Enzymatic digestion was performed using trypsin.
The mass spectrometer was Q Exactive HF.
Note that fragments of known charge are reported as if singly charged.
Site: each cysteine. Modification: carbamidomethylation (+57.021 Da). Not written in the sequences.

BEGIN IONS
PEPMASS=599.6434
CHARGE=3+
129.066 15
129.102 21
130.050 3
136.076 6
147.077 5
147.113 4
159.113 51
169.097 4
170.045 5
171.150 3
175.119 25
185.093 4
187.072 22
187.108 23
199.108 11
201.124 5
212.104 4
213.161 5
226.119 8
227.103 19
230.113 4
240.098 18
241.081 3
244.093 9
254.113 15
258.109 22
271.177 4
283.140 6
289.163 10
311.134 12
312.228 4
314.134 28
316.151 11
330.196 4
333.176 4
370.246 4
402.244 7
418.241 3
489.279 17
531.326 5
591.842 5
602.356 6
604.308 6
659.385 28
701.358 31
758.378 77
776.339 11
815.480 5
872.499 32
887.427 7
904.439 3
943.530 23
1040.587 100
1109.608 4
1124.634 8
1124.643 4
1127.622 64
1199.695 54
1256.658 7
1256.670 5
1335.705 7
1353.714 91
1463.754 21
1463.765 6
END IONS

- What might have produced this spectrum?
  SVEQPESPAGGVGALKDR (0.99)

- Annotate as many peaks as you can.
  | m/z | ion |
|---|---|
| 175.119 | y1 |
| 418.241 | y3 |
| 531.326 | y4 |
| 659.385 | y6 |
| 330.196 | y6^2 |
| 815.480 | y8 |
| 872.499 | y9 |
| 943.530 | y10 |
| 1040.587 | y11 |
| 1127.622 | y12 |
| 1256.658 | y13 |
| 1353.714 | y14 |
| 187.108 | b2 |
| 316.151 | b3 |
| 1109.608 | y12-H2O |
| 1335.705 | y14-H2O |
| 1463.765 | y15-H2O |
| 169.097 | b2-H2O |
| 159.113 | a2 |
| 129.066 | internal-AG |
| 185.093 | internal-SP |
| 199.108 | internal-PE-CO |
| 226.119 | internal-QP |
| 227.103 | internal-PE |
| 230.113 | internal-EQ-CO |
| 240.098 | internal-EQ-H2O |
| 258.109 | internal-EQ |
| 283.140 | internal-PAGG |
| 314.134 | internal-PES |
| 370.246 | internal-GALK |

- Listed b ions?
  b2 and b3.